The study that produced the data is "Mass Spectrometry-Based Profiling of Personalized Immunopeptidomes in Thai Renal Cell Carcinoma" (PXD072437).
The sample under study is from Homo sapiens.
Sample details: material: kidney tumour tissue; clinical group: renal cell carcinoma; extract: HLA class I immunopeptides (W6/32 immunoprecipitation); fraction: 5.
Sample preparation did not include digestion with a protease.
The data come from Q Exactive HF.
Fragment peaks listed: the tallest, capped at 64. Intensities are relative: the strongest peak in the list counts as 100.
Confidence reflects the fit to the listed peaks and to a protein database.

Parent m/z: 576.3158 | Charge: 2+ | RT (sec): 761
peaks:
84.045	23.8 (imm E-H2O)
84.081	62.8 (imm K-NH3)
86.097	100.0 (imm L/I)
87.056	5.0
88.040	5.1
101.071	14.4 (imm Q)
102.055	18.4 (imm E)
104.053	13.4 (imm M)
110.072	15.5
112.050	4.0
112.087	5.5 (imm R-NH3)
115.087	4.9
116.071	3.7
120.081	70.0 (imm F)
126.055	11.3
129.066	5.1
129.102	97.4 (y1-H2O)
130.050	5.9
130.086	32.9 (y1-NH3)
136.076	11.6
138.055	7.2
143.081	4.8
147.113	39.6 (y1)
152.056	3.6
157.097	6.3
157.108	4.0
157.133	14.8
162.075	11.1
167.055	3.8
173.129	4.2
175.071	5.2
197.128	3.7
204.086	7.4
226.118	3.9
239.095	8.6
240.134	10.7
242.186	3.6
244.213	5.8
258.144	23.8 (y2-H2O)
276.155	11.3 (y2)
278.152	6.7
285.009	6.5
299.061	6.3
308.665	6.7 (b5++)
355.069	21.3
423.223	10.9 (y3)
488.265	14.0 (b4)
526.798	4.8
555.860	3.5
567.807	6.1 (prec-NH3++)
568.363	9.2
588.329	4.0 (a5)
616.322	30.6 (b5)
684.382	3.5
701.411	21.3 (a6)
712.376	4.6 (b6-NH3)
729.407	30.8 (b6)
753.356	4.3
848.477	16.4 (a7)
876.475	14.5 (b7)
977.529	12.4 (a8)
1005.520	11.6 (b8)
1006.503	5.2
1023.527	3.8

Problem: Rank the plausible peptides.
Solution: RTMVQLFEK [99%]

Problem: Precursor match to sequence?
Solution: theoretical_mz=576.3157; error=+0.2 ppm.

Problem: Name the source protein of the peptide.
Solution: Signal recognition particle receptor subunit alpha (SRPRA, P08240), residues 484 to 492.

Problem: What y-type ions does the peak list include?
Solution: y1, y2 and y3.

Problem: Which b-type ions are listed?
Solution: b4, b5, b6, b7 and b8.